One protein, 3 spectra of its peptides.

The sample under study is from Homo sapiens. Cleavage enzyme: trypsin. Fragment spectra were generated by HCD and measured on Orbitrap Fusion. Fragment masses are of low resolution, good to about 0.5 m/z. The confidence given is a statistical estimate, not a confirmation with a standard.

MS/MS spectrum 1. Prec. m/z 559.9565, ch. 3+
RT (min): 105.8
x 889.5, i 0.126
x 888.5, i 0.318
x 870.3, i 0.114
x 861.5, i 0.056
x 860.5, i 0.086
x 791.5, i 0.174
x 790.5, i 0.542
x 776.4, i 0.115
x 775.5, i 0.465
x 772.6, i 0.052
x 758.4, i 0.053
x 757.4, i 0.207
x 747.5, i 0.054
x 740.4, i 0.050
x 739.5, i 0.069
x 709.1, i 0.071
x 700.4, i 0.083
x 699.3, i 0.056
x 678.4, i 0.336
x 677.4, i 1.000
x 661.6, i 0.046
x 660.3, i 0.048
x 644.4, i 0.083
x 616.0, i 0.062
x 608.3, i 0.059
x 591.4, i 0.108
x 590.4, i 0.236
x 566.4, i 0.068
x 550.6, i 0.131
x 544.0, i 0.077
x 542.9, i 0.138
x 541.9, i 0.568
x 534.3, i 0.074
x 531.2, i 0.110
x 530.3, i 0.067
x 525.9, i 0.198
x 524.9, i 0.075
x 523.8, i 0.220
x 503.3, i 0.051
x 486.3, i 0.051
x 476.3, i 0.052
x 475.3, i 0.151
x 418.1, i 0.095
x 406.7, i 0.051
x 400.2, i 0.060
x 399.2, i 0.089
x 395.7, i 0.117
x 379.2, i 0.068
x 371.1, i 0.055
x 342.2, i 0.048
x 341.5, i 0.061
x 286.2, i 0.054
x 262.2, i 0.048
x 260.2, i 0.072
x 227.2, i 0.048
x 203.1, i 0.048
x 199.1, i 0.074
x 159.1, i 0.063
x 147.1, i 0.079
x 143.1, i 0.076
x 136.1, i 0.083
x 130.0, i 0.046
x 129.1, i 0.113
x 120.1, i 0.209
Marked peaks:
| m/z | ion |
|---|---|
| 147.1 | y1 +K |
| 260.2 | y2 +I |
| 475.3 | y4 +SQ |
| 590.4 | y5 +D |
| 677.4 | y6 +S |
| 790.5 | y7 +I |
| 395.7 | y7++ |
| 531.2 | y10++ +TGI |
| 530.3 | b5 |
| 775.5 | b8 +STG |
| 888.5 | b9 +I |
| 129.1 | y1-H2O |
| 772.6 | y7-H2O |
| 342.2 | b3-H2O |
| 399.2 | b4-H2O |
| 700.4 | b7-H2O |
| 757.4 | b8-H2O or b15-H2O++ |
| 476.3 | y4 M+1 |
| 591.4 | y5 M+1 |
| 678.4 | y6 M+1 |
| 776.4 | b8 M+1 |
| 791.5 | y7 M+1 |
| 889.5 | b9 M+1 |
Best candidate: MPMGLSTGIISDSQIK 0.99

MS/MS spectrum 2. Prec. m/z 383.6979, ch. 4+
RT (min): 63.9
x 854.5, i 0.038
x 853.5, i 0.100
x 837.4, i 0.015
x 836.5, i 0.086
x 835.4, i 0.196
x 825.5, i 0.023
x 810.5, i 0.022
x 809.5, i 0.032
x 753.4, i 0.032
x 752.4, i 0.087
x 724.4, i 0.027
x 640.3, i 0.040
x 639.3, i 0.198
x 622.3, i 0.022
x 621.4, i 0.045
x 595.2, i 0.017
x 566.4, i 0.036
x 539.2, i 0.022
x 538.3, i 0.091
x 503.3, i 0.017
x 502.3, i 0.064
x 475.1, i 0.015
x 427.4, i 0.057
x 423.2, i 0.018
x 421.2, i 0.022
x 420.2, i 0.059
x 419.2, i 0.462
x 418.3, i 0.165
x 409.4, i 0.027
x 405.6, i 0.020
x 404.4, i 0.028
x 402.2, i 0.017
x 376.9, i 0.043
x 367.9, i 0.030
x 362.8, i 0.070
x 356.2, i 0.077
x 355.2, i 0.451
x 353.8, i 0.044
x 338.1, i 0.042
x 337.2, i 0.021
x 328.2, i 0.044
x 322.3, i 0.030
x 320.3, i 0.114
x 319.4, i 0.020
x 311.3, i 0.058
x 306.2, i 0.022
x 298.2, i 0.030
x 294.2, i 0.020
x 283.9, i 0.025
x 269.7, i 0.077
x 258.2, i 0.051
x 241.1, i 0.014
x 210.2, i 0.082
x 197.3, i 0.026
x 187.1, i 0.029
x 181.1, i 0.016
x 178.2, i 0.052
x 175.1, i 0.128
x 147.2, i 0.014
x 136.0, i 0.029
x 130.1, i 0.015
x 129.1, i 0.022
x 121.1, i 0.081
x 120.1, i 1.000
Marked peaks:
| m/z | ion |
|---|---|
| 175.1 | y1 +R |
| 322.3 | y2 +M[+15.9949] |
| 419.2 | y3 +P |
| 210.2 | y3++ |
| 566.4 | y4 +F |
| 294.2 | b2 +RH |
| 423.2 | b3 +E |
| 538.3 | b4 +D |
| 639.3 | b5 +T |
| 320.3 | b5++ |
| 752.4 | b6 +L |
| 376.9 | b6++ |
| 853.5 | b7 +T |
| 427.4 | b7++ |
| 621.4 | b5-H2O |
| 835.4 | b7-H2O |
| 418.3 | b7-H2O++ |
| 129.1 | a1 |
| 120.1 | Imm-F |
| 420.2 | y3 M+1 |
| 539.2 | b4 M+1 |
| 640.3 | b5 M+1 |
| 753.4 | b6 M+1 |
| 836.5 | b7-H2O M+1 |
| 854.5 | b7 M+1 |
Best candidate: RHEDTLTLFPM[+15.9949]R 0.99

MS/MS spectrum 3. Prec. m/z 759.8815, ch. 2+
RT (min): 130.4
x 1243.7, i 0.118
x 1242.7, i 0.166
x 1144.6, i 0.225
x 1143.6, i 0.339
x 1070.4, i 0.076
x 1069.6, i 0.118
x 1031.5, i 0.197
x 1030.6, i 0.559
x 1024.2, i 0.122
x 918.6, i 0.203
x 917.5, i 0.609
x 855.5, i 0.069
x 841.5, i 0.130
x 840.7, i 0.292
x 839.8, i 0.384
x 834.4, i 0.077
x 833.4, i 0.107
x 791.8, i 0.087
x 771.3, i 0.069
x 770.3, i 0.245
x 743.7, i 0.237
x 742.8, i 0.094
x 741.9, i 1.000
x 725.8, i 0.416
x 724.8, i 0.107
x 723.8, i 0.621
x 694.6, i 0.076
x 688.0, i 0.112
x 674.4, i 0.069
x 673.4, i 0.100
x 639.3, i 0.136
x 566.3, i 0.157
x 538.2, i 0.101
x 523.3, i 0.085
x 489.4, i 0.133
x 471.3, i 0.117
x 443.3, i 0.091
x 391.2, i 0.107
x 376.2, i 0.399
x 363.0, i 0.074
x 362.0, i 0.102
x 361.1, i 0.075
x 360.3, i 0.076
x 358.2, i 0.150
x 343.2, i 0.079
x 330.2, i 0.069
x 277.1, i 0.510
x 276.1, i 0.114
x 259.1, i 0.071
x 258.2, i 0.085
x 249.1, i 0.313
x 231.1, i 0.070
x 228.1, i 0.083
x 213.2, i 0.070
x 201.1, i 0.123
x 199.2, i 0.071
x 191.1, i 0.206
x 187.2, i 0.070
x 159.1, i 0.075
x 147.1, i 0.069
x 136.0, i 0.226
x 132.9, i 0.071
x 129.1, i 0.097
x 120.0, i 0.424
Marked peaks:
| m/z | ion |
|---|---|
| 147.1 | y1 +K |
| 276.1 | y2 +E |
| 391.2 | y3 +D |
| 538.2 | y4 +F |
| 639.3 | y5 +T |
| 770.3 | y6 +M |
| 917.5 | y7 +F |
| 1030.6 | y8 +L |
| 1143.6 | y9 +L |
| 1242.7 | y10 +V |
| 277.1 | b2 +EF |
| 376.2 | b3 +V |
| 489.4 | b4 +L |
| 1243.7 | b10 |
| 129.1 | y1-H2O |
| 258.2 | y2-H2O |
| 358.2 | b3-H2O |
| 471.3 | b4-H2O |
| 249.1 | a2 |
| 120.0 | Imm-F |
| 771.3 | y6 M+1 |
| 918.6 | y7 M+1 |
| 1031.5 | y8 M+1 |
| 1144.6 | y9 M+1 |
Best candidate: EFVLLFMTFDEK 0.99

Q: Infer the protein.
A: Coagulation factor V (F5, P12259).